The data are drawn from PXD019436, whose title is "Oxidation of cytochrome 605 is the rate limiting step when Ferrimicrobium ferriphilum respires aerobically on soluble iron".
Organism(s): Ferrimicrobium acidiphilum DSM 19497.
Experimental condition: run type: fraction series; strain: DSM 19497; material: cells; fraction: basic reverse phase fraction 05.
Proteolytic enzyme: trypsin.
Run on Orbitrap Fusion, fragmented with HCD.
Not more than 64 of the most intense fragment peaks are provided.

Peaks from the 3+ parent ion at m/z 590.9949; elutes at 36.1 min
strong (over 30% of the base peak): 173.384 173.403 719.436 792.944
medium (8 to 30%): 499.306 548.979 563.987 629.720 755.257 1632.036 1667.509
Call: WM[Oxidation]VLIDAVAQSPIRR (confidence 0.60); or other (confidence 0.40)
Annotation: 719.44 [y13++], 792.94 [y14++], 499.31 [y9++]